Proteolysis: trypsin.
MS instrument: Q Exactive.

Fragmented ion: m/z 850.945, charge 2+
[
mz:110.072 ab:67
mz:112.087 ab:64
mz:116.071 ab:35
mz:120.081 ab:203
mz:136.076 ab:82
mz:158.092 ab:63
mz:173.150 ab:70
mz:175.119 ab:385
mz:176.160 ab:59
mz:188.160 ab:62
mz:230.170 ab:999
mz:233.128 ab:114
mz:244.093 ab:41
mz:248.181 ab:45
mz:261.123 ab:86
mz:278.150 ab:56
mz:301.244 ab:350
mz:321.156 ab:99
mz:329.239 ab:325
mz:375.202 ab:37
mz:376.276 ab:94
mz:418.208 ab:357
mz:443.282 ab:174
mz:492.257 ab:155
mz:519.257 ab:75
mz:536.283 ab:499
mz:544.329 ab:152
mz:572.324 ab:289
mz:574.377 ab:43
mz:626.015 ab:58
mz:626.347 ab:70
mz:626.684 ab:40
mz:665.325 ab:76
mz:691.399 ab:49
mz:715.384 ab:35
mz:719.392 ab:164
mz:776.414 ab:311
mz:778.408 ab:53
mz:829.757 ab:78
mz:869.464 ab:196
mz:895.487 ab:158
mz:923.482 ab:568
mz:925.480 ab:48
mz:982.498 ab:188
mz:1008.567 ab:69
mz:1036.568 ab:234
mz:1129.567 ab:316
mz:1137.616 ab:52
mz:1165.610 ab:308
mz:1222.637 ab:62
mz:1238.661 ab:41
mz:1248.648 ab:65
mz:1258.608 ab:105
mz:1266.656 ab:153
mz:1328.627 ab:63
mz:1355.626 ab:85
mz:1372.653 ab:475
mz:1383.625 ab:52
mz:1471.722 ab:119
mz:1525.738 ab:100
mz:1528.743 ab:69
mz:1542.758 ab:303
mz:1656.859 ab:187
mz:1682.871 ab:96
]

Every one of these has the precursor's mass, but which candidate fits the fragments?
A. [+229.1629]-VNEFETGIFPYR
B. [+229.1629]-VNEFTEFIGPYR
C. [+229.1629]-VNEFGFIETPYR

Answer: C

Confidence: 99%
Peak identities: imm(R-17) = 112.09, imm(F) = 120.08, imm(Y) = 136.08, y1-17 = 158.09, y1 = 175.12, whole tag = 230.17, internal PY-28 = 233.13, internal NE = 244.09, internal PY = 261.12, a1 = 301.24, y2-17 = 321.16, b1 = 329.24, y3-17 = 418.21, b2 = 443.28, y4-17 = 519.26, y4 = 536.28, a3 = 544.33, b3 = 572.32, y5 = 665.33, a4 = 691.40, b4 = 719.39, b5 = 776.41, y6 = 778.41, a6 = 895.49, b6 = 923.48, y7 = 925.48, y8 = 982.50, a7 = 1008.57, b7 = 1036.57, y9 = 1129.57, a8 = 1137.62, b8 = 1165.61, a9 = 1238.66, b9-18 = 1248.65, y10 = 1258.61, b9 = 1266.66, y11-17 = 1355.63, y11 = 1372.65